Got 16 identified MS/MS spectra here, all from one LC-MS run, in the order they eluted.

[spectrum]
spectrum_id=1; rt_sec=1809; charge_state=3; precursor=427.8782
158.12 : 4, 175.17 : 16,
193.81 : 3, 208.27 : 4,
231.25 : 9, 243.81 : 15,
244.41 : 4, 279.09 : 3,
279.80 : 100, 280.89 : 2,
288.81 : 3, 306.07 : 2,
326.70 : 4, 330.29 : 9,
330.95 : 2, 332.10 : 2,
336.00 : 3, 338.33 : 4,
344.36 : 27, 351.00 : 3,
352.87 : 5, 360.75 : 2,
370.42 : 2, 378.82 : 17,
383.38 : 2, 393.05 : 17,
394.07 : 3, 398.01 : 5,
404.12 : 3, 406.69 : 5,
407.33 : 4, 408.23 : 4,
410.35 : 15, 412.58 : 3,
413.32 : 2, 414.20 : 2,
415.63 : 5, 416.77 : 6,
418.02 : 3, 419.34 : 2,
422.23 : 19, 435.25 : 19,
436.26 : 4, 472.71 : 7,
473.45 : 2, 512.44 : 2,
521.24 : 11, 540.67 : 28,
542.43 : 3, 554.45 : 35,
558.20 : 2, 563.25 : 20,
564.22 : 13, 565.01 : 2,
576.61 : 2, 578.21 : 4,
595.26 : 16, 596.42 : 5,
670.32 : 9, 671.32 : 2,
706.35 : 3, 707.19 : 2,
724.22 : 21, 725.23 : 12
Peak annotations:
y1 +R 175.17
y2 +Y 338.33
y3 +P 435.25
y4 +C(+57.02) 595.26
y5 +E 724.22
b3^2 +(+229.16)-RGD 279.80
b4^2 +E 344.36
b7^2 +C(+57.02)PY 554.45
precursor-H2O^3 422.23
y3 iso1 436.26
y4 iso1 596.42
y5 iso1 725.23
Best match: (+229.16)-RGDEC(+57.02)PYR
ID confidence: 99%
Other candidates: none in contention
Bonds covered: 5 of 7
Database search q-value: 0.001

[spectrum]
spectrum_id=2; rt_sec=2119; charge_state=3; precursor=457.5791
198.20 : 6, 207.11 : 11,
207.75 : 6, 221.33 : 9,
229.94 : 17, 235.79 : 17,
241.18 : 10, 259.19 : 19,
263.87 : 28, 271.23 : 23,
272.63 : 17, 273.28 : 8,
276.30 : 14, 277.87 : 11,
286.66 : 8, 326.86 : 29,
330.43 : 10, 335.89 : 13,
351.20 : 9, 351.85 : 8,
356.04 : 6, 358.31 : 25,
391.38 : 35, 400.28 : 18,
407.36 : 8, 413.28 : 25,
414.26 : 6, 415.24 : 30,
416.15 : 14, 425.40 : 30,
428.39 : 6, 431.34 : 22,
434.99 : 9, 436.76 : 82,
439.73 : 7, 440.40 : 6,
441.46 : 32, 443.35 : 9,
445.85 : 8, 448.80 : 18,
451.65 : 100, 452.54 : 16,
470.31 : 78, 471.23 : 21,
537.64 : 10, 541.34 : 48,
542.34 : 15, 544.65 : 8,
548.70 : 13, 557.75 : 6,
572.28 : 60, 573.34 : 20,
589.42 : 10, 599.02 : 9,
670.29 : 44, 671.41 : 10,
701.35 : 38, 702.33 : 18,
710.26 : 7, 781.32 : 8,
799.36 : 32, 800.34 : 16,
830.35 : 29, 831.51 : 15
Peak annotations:
y2 +TR 276.30
y3 +H 413.28
y4 +G 470.31
y4^2 235.79
y5 +A 541.34
y5^2 271.23
y6 +E 670.29
y6^2 335.89
y7 +E 799.36
y7^2 400.28
b1 +(+229.16)-Q 358.31
b3 +TI 572.28
b4 +E 701.35
b5 +E 830.35
b9^2 599.02
y7-H2O 781.32
a2 431.34
y3 iso1 414.26
y4 iso1 471.23
y5 iso1 542.34
b3 iso1 573.34
y6 iso1 671.41
b4 iso1 702.33
y7 iso1 800.34
b5 iso1 831.51
Best match: (+229.16)-QTIEEAGHTR
ID confidence: 99%
Other candidates: none in contention
Bonds covered: 8 of 9
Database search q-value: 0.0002

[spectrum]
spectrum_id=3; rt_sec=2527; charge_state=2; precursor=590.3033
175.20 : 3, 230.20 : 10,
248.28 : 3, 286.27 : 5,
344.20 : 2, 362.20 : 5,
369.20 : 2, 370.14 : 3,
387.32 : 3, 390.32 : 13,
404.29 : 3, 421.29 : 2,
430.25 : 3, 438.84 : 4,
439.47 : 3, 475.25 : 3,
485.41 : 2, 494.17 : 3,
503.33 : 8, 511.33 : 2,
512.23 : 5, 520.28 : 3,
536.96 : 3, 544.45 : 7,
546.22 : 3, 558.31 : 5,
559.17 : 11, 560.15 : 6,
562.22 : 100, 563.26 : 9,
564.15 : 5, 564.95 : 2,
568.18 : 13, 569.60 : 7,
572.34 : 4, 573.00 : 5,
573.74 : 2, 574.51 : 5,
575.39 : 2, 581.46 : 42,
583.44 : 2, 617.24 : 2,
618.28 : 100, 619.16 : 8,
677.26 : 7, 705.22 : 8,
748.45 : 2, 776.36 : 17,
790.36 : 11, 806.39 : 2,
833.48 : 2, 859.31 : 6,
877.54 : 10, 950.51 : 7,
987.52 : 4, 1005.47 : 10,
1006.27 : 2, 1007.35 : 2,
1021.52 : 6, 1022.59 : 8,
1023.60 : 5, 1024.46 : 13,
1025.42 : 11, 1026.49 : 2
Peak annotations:
y1 +R 175.20
y3 +TQ 404.29
y5 +SA 562.22
y6 +D 677.26
y7 +I 790.36
b1 +(+229.16)-C(+57.02) 390.32
b2 +I 503.33
b3 +D 618.28
b4 +S 705.22
b5 +A 776.36
b6 +T 877.54
b7 +Q 1005.47
b6-H2O 859.31
b7-H2O 987.52
a1 362.20
precursor-H2O^2 581.46
y5 iso1 563.26
b3 iso1 619.16
b7 iso1 1006.27
Best match: (+229.16)-C(+57.02)IDSATQR
ID confidence: 99%
Other candidates: none in contention
Bonds covered: 7 of 7
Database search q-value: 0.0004

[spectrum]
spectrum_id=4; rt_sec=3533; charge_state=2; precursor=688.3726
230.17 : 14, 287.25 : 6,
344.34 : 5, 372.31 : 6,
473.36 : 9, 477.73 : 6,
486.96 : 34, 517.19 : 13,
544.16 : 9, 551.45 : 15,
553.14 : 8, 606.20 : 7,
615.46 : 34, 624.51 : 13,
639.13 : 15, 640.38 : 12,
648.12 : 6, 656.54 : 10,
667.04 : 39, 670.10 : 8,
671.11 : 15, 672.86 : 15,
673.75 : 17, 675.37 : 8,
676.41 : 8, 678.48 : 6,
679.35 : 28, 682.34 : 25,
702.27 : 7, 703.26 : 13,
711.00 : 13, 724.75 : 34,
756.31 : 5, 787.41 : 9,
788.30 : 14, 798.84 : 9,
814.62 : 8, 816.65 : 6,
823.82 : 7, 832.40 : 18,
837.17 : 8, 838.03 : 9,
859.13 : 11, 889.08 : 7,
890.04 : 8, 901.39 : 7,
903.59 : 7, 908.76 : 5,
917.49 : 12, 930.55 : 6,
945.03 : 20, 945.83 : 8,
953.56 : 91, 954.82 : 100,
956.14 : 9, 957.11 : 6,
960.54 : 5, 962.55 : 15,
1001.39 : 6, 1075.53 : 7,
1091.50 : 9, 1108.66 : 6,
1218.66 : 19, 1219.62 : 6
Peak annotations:
y5 517.19
y7 +GE 703.26
y8 +E 832.40
y9 +A 903.59
y11 +AT 1075.53
b2 +(+229.16)-AA 372.31
b3 +T 473.36
b4 +A 544.16
b8 930.55
b9 +A 1001.39
a2 344.34
a6 702.27
precursor-H2O^2 679.35
Best match: (+229.16)-AATAEGEAASLR
ID confidence: 90%
Other candidates: none in contention
Bonds covered: 8 of 11
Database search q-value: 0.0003

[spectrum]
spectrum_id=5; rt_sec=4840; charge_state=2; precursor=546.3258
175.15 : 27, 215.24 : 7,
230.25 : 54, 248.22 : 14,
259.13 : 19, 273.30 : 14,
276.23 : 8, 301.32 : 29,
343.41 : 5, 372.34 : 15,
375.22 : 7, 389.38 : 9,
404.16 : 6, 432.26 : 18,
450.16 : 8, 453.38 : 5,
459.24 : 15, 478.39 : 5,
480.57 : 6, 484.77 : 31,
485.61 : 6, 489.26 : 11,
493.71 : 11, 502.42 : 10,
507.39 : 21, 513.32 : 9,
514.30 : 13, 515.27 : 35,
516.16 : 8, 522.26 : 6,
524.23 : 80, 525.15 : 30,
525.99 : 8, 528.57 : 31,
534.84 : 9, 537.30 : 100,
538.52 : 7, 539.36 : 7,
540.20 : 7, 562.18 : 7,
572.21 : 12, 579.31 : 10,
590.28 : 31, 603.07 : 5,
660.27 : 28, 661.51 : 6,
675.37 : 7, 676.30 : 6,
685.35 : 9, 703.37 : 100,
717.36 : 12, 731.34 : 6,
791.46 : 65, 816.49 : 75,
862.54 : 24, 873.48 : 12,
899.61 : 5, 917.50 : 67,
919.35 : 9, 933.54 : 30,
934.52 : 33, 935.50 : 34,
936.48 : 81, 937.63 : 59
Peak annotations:
y1 +R 175.15
y2 +T 276.23
y3 +L 389.38
y4 +L 502.42
y6 +GT 660.27
y7 +M 791.46
b1 +(+229.16)-A 301.32
b2 +M 432.26
b3 +G 489.26
b4 +T 590.28
b5 +L 703.37
b6 +L 816.49
b7 +T 917.50
y2-NH3 259.13
b4-H2O 572.21
b5-H2O 685.35
b7-H2O 899.61
a1 273.30
a2 404.16
a5 675.37
precursor-H2O^2 537.30
Best match: (+229.16)-AMGTLLTR
ID confidence: 99%
Other candidates: none in contention
Bonds covered: 7 of 7
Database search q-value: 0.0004

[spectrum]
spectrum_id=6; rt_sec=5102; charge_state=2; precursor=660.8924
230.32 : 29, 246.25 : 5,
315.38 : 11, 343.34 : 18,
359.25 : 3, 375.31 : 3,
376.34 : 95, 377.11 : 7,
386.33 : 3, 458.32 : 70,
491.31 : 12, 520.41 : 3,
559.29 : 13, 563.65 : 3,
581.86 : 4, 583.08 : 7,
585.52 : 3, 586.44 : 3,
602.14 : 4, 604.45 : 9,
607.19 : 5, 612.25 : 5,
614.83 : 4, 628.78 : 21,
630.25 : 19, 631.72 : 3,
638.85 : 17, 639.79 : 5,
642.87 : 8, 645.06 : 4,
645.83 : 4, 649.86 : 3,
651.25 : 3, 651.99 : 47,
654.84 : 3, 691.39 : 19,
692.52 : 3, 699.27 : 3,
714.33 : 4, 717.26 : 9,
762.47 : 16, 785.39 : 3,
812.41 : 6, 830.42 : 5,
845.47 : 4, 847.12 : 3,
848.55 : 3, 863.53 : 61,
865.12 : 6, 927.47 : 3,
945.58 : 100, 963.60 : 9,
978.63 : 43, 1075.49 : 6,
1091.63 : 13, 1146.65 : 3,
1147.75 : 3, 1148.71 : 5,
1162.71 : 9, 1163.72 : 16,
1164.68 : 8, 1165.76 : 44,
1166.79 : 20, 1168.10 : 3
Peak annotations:
y1 +K(+229.16) 376.34
y2 +D 491.31
y3 +L 604.45
y4 +S 691.39
y5 +A 762.47
y6 +T 863.53
y7 +D 978.63
b1 +(+229.16)-I 343.34
b2 +D 458.32
b3 +T 559.29
b4 +A 630.25
b5 +S 717.26
b6 +L 830.42
b7 +D 945.58
y1-NH3 359.25
y6-H2O 845.47
b4-H2O 612.25
b5-H2O 699.27
b6-H2O 812.41
b7-H2O 927.47
a1 315.38
precursor-H2O^2 651.99
y4 iso1 692.52
Best match: (+229.16)-IDTASLDK(+229.16)
ID confidence: 99%
Other candidates: none in contention
Bonds covered: 7 of 7
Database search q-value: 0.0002

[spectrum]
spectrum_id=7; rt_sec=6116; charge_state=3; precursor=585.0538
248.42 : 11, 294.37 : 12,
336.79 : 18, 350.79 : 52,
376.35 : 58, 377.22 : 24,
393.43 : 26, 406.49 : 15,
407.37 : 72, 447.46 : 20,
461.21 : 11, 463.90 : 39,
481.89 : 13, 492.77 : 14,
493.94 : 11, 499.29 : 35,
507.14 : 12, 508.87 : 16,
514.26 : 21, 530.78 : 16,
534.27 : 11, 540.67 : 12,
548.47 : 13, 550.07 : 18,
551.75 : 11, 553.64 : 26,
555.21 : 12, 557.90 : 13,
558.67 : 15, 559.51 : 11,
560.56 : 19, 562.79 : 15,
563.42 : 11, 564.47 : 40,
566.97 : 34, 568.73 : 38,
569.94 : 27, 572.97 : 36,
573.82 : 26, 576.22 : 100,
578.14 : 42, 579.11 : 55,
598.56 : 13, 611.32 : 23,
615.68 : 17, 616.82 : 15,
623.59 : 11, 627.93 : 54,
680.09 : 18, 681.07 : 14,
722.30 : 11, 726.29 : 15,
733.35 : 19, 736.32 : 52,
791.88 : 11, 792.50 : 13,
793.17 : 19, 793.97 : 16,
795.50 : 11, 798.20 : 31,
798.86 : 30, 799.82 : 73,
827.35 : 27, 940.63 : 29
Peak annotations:
y4 499.29
y5 +V 598.56
y6 +Q 726.29
y7 +T 827.35
y8 +L 940.63
b1^2 +(+229.16)-K(+229.16) 294.37
b2^2 +L 350.79
b3^2 +I 407.37
b4^2 +L 463.90
b7^2 +TQV 627.93
b3-H2O 795.50
Best match: (+229.16)-K(+229.16)LILTQVPNLR
ID confidence: 99%
Other candidates: none in contention
Bonds covered: 7 of 10
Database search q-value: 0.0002

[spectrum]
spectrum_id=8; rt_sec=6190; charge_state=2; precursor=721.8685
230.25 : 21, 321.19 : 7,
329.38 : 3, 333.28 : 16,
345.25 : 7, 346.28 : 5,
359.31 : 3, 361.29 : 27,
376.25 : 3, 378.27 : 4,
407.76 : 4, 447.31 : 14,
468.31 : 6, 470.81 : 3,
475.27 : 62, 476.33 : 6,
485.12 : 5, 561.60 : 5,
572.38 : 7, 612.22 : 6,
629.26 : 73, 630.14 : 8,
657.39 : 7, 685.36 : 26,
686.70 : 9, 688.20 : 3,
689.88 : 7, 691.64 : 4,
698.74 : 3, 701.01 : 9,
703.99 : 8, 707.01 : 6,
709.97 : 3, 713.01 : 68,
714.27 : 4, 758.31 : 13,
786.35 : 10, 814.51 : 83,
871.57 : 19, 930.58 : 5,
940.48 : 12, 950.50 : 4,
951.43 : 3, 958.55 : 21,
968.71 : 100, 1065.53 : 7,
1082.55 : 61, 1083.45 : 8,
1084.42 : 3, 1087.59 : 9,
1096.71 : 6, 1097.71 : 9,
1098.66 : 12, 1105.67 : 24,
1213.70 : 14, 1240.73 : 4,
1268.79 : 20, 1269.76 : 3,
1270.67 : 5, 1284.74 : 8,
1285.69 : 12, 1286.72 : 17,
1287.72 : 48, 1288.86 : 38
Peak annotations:
y5 629.26
y6 +E 758.31
y8 +PL 968.71
y9 +N 1082.55
b1 +(+229.16)-M 361.29
b2 +N 475.27
b4 +PL 685.36
b5 +E 814.51
b7 +GS 958.55
b8 +F 1105.67
b9 +Y 1268.79
y2-NH3 321.19
y3-NH3 468.31
y8-H2O 950.50
y9-NH3 1065.53
b7-H2O 940.48
b8-H2O 1087.59
a1 333.28
a2 447.31
a4 657.39
a7 930.58
a9 1240.73
y7 or b6 871.57
precursor-H2O^2 713.01
b2 iso1 476.33
y5 iso1 630.14
y9 iso1 1083.45
b9 iso1 1269.76
Best match: (+229.16)-MNPLEGSFYR
ID confidence: 99%
Other candidates: none in contention
Bonds covered: 7 of 9
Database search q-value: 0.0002

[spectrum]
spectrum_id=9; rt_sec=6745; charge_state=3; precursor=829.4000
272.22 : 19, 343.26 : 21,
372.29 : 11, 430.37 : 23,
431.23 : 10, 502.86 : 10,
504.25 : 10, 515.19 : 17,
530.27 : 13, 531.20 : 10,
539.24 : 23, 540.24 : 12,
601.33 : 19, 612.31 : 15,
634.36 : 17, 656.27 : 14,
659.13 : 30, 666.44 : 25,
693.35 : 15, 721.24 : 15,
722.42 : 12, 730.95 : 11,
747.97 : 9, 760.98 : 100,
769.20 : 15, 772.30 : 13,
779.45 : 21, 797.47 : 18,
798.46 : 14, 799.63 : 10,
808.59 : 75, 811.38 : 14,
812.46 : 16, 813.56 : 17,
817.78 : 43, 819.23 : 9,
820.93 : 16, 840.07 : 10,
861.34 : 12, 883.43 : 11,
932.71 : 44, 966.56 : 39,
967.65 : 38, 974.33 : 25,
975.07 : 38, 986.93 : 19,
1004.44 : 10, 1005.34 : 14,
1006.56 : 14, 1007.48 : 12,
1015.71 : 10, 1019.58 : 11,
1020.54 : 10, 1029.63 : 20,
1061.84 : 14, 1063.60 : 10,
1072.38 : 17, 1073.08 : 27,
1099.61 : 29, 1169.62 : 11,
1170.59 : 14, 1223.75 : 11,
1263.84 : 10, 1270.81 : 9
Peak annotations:
y2 +PR 272.22
y3 +A 343.26
y4 +S 430.37
y6 +GF 634.36
y8 +SS 808.59
y10^2 +PV 502.86
y17^2 813.56
b5 693.35
b8 +PAA 932.71
b9 +S 1019.58
b11 +GF 1223.75
b17^2 883.43
b21-H2O^2 1063.60
b16^2 or y18-H2O^2 840.07
Best match: (+229.16)-GFSDGPAASGFSDGPVSSGFSAPR
ID confidence: 99%
Other candidates: none in contention
Bonds covered: 12 of 23
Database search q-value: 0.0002

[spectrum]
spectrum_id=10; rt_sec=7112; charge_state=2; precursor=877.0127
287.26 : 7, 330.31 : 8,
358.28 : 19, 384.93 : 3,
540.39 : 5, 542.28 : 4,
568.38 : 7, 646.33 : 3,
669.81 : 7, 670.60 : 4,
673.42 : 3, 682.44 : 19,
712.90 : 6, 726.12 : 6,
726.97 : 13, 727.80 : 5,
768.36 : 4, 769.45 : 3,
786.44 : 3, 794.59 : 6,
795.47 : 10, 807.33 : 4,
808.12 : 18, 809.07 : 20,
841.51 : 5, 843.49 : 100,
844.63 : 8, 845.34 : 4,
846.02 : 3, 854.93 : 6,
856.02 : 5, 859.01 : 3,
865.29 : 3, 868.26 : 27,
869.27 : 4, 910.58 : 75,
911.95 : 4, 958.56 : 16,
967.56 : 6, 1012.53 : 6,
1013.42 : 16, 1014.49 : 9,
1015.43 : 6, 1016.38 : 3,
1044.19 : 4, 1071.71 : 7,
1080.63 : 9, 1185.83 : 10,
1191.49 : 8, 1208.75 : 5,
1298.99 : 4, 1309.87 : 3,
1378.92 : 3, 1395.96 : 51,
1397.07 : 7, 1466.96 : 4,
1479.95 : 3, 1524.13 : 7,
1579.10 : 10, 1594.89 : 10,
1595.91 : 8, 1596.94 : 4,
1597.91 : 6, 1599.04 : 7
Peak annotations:
y6 673.42
y7 +L 786.44
y8 +G 843.49
y9 +D 958.56
y10 +I 1071.71
y11 +N 1185.83
y13 +PL 1395.96
y14 +A 1466.96
b1 +(+229.16)-G 287.26
b2 +A 358.28
b4 +PL 568.38
b5 +N 682.44
b6 +I 795.47
b7 +D 910.58
b8 +G 967.56
b9 +L 1080.63
b10 +Q 1208.75
b11 +T 1309.87
b13 +GL 1479.95
b14 +V 1579.10
a2 330.31
a4 540.39
precursor-H2O^2 868.26
y8 iso1 844.63
y13 iso1 1397.07
Best match: (+229.16)-GAPLNIDGLQTGLVR
ID confidence: 99%
Other candidates: none in contention
Bonds covered: 12 of 14
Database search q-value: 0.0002

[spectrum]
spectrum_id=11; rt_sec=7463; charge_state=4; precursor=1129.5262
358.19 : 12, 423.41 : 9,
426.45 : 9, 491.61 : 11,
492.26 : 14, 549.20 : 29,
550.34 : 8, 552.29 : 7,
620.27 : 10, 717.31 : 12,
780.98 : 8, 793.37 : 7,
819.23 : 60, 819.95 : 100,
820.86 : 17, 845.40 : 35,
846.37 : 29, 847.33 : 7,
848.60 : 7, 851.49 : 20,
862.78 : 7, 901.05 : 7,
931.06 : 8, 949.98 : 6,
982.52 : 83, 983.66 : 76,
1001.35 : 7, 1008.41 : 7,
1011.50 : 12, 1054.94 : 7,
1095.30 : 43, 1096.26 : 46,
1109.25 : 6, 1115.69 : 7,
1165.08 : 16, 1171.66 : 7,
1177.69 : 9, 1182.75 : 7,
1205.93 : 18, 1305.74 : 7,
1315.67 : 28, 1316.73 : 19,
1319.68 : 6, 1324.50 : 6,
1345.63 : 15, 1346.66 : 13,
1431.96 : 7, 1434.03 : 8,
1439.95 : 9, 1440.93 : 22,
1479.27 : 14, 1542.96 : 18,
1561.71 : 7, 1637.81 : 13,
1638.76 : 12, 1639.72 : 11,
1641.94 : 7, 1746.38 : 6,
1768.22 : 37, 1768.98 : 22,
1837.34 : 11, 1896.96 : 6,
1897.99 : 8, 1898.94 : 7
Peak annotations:
y5 549.20
y6 +A 620.27
y8 +PQ 845.40
y8^2 423.41
y9 +Y 1008.41
y10 +Y 1171.66
y12 +GS 1315.67
y15 +PPQ 1637.81
y15^2 819.23
y16^2 +Y 901.05
y20^2 1095.30
b2 +(+229.16)-GA 358.19
b4 +PP 552.29
b7 +QGN 851.49
b7^2 426.45
b8 +M 982.52
b14^2 780.98
b25^2 1439.95
b26-H2O^2 1479.27
y5 iso1 550.34
y12 iso1 1316.73
y15 iso1 1638.76
Best match: (+229.16)-GAPPQGNMPPQQGAYYGYGYPAYGYPPQGSYYPQAPYGGR
ID confidence: 90%
Other candidates: none in contention
Bonds covered: 14 of 39
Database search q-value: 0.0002

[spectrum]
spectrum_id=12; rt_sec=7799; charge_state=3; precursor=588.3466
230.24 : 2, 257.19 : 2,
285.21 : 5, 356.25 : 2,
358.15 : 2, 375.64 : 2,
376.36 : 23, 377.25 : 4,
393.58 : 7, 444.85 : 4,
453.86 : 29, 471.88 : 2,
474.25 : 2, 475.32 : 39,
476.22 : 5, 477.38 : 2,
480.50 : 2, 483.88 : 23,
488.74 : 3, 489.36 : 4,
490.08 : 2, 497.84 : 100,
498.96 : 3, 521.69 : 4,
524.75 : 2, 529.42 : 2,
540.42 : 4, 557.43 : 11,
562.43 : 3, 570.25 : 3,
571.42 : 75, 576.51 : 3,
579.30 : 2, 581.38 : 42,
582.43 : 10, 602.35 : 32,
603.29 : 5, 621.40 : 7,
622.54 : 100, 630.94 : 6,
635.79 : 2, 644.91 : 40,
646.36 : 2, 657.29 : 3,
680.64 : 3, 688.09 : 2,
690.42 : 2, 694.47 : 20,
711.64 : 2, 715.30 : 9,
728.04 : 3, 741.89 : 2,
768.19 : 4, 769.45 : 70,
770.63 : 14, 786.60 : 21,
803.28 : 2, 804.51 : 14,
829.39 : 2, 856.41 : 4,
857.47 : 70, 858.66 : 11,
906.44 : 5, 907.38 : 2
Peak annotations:
y1 +K(+229.16) 376.36
y2 +V 475.32
y3 +F 622.54
y4 +F 769.45
y5 +H 906.44
y5^2 453.86
y8^2 +LAA 581.38
b4 602.35
b5 +L 715.30
b6 +A 786.60
b7 +A 857.47
b8^2 +H 497.84
b9^2 +F 571.42
b10^2 +F 644.91
b11^2 +V 694.47
y1 iso1 377.25
y2 iso1 476.22
b4 iso1 603.29
y4 iso1 770.63
b7 iso1 858.66
y5 iso1 907.38
Best match: (+229.16)-GLSDLAAHFFVK(+229.16)
ID confidence: 99%
Other candidates: none in contention
Bonds covered: 8 of 11
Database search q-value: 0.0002

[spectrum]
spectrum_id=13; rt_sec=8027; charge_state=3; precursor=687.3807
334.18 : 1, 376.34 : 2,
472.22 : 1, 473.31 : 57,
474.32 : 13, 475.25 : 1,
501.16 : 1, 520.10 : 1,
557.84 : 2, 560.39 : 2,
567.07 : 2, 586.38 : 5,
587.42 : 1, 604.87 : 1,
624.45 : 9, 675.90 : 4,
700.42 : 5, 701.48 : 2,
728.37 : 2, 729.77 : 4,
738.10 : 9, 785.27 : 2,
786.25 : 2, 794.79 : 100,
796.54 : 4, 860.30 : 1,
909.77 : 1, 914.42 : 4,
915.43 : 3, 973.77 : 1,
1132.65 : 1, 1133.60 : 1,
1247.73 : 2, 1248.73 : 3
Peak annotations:
y1 +K(+229.16) 376.34
y2 +P 473.31
y3 +L 586.38
y4 +N 700.42
b4 728.37
b5 +W 914.42
b8^2 +SMD 624.45
b10^2 +LN 738.10
b11^2 +L 794.79
y5-NH3 796.54
y2 iso1 474.32
y3 iso1 587.42
y4 iso1 701.48
Best match: (+229.16)-QLQEWSMDLNLPK(+229.16)
ID confidence: 99%
Other candidates: none in contention
Bonds covered: 7 of 12
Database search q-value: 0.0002

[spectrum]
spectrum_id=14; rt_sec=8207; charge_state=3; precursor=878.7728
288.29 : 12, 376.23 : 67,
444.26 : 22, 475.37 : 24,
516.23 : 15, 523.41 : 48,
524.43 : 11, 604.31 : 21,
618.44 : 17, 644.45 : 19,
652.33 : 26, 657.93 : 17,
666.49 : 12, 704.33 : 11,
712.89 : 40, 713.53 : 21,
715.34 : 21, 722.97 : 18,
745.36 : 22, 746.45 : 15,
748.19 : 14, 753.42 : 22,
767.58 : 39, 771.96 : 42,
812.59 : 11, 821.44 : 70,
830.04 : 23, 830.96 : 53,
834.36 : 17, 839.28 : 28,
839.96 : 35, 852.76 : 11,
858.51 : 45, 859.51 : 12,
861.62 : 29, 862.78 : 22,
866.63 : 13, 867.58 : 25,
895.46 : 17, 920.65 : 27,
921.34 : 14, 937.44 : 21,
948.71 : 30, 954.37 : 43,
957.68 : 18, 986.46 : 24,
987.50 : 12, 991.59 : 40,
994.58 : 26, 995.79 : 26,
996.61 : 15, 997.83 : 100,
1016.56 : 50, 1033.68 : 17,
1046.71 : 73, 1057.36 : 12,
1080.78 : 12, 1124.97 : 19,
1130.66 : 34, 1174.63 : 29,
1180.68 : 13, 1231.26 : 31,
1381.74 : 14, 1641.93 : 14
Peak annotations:
y2 +IR 288.29
y4 +EV 516.23
y5 +Q 644.45
y6 +T 745.36
y7 +L 858.51
y8 +V 957.68
y11^2 +MNT 652.33
b6 986.46
b9^2 +EES 666.49
b12^2 +MNT 839.28
b15^2 +VLT 995.79
b17^2 +QE 1124.97
b4-H2O 704.33
b10-H2O^2 722.97
y7 iso1 859.51
b6 iso1 987.50
Best match: (+229.16)-MYPTTYEESMNTVLTQEVIR
ID confidence: 90%
Other candidates: none in contention
Bonds covered: 9 of 19
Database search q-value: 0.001

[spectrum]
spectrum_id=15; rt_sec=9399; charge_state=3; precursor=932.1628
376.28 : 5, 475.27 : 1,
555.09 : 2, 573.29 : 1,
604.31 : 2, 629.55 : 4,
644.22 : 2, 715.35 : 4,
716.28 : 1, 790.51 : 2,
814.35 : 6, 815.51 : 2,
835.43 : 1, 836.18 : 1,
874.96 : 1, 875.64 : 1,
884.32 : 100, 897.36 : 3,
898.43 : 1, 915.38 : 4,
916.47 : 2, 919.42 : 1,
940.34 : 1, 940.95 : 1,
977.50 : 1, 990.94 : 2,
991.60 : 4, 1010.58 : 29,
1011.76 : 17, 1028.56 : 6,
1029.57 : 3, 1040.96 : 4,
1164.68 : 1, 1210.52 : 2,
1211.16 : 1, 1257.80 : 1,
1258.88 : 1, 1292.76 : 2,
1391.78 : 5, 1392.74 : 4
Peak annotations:
y1 +K(+229.16) 376.28
y5 790.51
y9^2 629.55
y14^2 884.32
y16^2 +TI 990.94
b7 644.22
b8 +A 715.35
b9 +V 814.35
b10 +T 915.38
b11 +I 1028.56
b10-H2O 897.36
b11-H2O 1010.58
b8 iso1 716.28
b9 iso1 815.51
b10-H2O iso1 898.43
b10 iso1 916.47
b11-H2O iso1 1011.76
Best match: (+42.01)-SEAATAAAVTIPPPAFPLQEGEEVK(+229.16)
ID confidence: 99%
Other candidates: none in contention
Bonds covered: 8 of 24
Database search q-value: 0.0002

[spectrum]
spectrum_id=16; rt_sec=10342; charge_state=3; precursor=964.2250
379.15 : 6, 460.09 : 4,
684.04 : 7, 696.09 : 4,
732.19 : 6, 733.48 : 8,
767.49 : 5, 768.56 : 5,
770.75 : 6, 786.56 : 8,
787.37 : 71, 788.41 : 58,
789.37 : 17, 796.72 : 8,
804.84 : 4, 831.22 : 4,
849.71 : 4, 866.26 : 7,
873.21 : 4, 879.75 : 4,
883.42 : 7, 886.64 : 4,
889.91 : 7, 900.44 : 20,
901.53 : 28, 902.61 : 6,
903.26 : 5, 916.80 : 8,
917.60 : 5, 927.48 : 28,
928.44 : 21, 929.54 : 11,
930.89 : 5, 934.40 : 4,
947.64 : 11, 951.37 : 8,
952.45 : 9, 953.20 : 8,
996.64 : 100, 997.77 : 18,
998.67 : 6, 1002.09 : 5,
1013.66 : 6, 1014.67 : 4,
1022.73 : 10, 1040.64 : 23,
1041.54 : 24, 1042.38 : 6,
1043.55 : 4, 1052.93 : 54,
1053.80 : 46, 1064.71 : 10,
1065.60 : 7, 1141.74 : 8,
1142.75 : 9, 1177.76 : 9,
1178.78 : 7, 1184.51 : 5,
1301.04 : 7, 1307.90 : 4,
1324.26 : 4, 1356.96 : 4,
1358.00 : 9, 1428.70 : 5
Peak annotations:
y4 460.09
y7 +PTE 787.37
y8 +I 900.44
y9 +L 1013.66
y10 +Q 1141.74
b8 927.48
b9 +L 1040.64
b20^2 1052.93
y8-NH3 883.42
b22-H2O^2 1142.75
b8 iso1 928.44
y9 iso1 1014.67
Best match: (+229.16)-SAANLAAVLPNLVAGSAQLIPTESVVR
ID confidence: 90%
Other candidates: none in contention
Bonds covered: 7 of 26
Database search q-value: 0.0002

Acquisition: The biological material was derived from Paratrimastix pyriformis. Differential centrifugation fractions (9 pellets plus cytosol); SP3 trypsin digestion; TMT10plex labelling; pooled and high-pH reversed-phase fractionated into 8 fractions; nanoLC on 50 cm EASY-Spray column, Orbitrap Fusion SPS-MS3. Sample conditions: material: cells; tmt channels: differential centrifugation subcellular fractions (LOPIT). Digestion enzyme: trypsin. Instrument and fragmentation method: Orbitrap Fusion, CID. MS2 resolution: low (0.5 m/z tolerance).